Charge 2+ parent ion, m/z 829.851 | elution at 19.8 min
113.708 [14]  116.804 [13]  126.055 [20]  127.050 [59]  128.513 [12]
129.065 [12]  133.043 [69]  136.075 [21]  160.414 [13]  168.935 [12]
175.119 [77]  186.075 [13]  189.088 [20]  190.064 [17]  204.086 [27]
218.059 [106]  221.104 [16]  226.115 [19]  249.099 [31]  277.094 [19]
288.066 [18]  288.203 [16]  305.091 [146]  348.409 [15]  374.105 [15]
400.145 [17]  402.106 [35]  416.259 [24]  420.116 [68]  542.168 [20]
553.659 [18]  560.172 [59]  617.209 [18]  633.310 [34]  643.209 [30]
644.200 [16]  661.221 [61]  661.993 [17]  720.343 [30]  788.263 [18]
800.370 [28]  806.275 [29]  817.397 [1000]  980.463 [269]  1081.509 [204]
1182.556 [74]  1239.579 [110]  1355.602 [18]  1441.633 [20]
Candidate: C(cam)GSDGTTYPSGC(cam)QLR
How sure: near certain, 99%
Modified residues: carbamidomethylation on C1 and carbamidomethylation on C12; Calculated monoisotopic mass: 1657.6825 Da; Cleavages seen: 12 of 14; Protein match: Insulin-like growth factor-binding protein 7 (IGFBP7, Q16270); Measured neutral mass: 1657.687 Da; Order taken from the database: C1-G2, G11-C12
Annotated peaks:
133.043 a1
136.075 immonium Y
175.119 y1
190.064 a2
218.059 b2
277.094 a3
288.203 y2
305.091 b3
402.106 b4-H2O
416.259 y3
420.116 b4
560.172 b6-H2O
633.310 y5
661.221 b7-H2O
720.343 y6
800.370 y7-NH3
817.397 y7
980.463 y8
1081.509 y9
1182.556 y10
1239.579 y11
1441.633 y13

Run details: The sample was taken from Homo sapiens. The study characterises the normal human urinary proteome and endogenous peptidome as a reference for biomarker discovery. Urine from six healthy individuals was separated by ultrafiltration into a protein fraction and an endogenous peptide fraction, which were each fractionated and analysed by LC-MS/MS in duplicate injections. The sample: material: urine; clinical group: healthy; extract: protein fraction (ultrafiltration retentate, digested); fraction: fraction 3-5; method: LC-MS/MS, Q Exactive. How were the ions fragmented? By HCD.